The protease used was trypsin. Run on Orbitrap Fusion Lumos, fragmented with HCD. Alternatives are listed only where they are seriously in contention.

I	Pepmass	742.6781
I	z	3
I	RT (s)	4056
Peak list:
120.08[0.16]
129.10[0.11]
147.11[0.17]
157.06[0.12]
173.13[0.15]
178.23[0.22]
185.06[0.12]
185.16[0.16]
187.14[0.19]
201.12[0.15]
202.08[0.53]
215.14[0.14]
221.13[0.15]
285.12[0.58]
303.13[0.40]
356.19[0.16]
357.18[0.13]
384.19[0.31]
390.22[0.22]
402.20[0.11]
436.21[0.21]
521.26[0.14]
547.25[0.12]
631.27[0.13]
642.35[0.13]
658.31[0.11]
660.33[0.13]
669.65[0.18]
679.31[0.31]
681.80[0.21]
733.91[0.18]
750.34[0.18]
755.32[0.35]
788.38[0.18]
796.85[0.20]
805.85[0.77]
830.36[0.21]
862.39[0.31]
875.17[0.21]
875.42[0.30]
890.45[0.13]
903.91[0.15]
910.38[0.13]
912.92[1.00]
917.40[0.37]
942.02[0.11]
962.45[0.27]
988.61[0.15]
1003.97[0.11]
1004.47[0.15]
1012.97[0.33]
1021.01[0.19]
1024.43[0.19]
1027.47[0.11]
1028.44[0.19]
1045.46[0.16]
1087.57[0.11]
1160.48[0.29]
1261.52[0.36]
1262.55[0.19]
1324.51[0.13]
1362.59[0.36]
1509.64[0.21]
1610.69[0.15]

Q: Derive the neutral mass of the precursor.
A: 2225.012 Da. Working: subtract the proton mass 1.00728 from the m/z, then multiply by 3.

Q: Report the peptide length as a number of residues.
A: Residue count: 20.

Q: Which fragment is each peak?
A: 147.11 y1, 390.22 y3, 521.26 y4, 658.31 y5, 830.36 y7, 917.40 y8, 1045.46 y9, 1160.48 y10, 1261.52 y11, 631.27 y11++, 1362.59 y12, 681.80 y12++, 1509.64 y13, 755.32 y13++, 1610.69 y14, 805.85 y14++, 862.39 y15++, 912.92 y16++, 962.45 y17++, 1012.97 y18++, 202.08 b2, 303.13 b3, 402.20 b4, 129.10 y1-H2O, 1028.44 y9-NH3, 796.85 y14-H2O++, 903.91 y16-H2O++, 1003.97 y18-H2O++, 1004.47 y18-NH3++, 185.06 b2-NH3, 285.12 b3-H2O, 384.19 b4-H2O, 910.38 b17-NH3++, 173.13 int. TV-CO, 187.14 int. TI-CO, 201.12 int. TV, 215.14 int. TI, 120.08 Imm-F

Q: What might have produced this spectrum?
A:
- SNTVTITFTTDQSGDHMGWK | 0.99

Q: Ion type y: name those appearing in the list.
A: y1, y3, y4, y5, y7, y8, y9, y10, y11, y12, y13, y14, y15, y16, y17 and y18.

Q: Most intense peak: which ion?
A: mz=912.92; ion=y16++; description=the last 16 residues (TITFTTDQSGDHMGWK), charge 2+

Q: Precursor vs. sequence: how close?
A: Using the theoretical m/z of 742.6759, one obtains an error of +3.0 ppm.